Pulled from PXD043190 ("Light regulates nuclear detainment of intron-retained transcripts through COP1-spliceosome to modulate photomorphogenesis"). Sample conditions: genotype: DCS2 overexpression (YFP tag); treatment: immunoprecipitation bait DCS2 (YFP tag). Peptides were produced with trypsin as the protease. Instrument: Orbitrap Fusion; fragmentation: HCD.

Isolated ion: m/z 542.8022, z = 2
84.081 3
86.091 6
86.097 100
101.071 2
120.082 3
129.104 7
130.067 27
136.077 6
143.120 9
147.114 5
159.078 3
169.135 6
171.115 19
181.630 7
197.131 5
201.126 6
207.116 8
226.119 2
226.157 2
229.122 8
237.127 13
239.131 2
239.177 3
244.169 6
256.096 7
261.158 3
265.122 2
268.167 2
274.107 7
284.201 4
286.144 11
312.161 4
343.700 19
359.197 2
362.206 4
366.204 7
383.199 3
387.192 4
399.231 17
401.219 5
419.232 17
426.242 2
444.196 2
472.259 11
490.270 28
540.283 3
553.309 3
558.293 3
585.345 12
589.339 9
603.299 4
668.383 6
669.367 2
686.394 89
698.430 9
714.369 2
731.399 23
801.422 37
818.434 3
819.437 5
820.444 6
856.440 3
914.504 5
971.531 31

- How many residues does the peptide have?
  A total of 11 residues.

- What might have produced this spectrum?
  IGIDPVAGTNK
Posterior probability: 0.99
Runners-up: none

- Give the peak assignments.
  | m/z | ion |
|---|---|
| 84.081 | immonium K-NH3 |
| 86.097 | immonium L/I |
| 129.104 | y1-H2O |
| 143.120 | a2 |
| 147.114 | y1 |
| 159.078 | int(GT) |
| 169.135 | int(PV-CO) |
| 171.115 | b2 |
| 197.131 | int(PV) |
| 201.126 | int(ID-CO) |
| 229.122 | int(ID) |
| 237.127 | y5-NH3^2 |
| 261.158 | y2 |
| 268.167 | int(PVA) |
| 284.201 | b3 |
| 286.144 | int(GID) |
| 312.161 | int(DPV) |
| 343.700 | y7^2 |
| 362.206 | y3 |
| 383.199 | int(GIDP) |
| 399.231 | b4 |
| 401.219 | y4-H2O |
| 419.232 | y4 |
| 426.242 | int(PVAGT) |
| 472.259 | y5-H2O |
| 490.270 | y5 |
| 540.283 | int(PVAGTN) |
| 589.339 | y6 |
| 668.383 | y7-H2O |
| 669.367 | y7-NH3 |
| 686.394 | y7 |
| 801.422 | y8 |
| 914.504 | y9 |
| 971.531 | y10 |